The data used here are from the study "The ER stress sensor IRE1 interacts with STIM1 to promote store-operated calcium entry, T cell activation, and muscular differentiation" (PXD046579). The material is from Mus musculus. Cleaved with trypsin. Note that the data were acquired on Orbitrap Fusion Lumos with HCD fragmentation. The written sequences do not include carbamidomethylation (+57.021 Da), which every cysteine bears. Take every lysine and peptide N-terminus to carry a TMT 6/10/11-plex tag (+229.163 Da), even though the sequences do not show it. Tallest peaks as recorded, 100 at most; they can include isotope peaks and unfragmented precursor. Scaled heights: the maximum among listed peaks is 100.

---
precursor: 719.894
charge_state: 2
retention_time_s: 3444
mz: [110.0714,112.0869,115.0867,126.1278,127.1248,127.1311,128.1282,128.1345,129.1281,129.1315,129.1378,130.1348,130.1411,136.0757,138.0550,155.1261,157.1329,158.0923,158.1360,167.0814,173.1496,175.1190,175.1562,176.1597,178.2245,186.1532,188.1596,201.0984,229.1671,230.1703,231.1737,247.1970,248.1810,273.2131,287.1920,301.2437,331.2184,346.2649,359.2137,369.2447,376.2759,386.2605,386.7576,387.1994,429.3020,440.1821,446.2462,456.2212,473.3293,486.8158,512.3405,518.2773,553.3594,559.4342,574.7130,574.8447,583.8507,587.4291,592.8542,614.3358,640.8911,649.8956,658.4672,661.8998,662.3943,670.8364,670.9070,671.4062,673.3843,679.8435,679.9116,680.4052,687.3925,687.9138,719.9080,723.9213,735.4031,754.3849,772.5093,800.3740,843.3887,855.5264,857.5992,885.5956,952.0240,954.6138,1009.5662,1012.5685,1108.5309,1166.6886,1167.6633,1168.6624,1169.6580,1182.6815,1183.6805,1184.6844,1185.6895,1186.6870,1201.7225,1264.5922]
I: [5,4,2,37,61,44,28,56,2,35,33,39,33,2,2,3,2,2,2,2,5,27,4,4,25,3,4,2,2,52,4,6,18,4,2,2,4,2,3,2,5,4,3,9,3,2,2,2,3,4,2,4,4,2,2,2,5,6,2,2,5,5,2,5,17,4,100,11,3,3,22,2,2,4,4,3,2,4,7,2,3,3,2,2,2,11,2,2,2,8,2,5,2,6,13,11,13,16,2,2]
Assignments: imm R-17 = 112.0869 | reporter = 126.1278 | reporter = 127.1248 | reporter = 127.1311 | reporter = 128.1282 | reporter = 128.1345 | reporter = 129.1281 | reporter = 129.1315 | reporter = 129.1378 | reporter = 130.1348 | reporter = 130.1411 | y1-17 = 158.0923 | y1 = 175.1190 | cleaved tag = 230.1703 | cleaved tag isotope = 231.1737 | y3 = 387.1994 | y4-98 = 456.2212 | a1 = 559.4342 | b7-98^2+ = 583.8507 | b1 = 587.4291 | b2 = 658.4672 | prec-98^2+ = 670.9070 | prec-98^2+ isotope = 671.4062 | y7-98 = 754.3849 | b3 = 772.5093 | a4 = 857.5992 | b4 = 885.5956 | b5-98 = 954.6138 | b7-98 = 1166.6886
Ranked matches:
1. KANLS[+79.9663]PDR (high, 99%)
Explained intensity: 66%; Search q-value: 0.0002; Organism: Mus musculus; Order taken from the database: P6-D7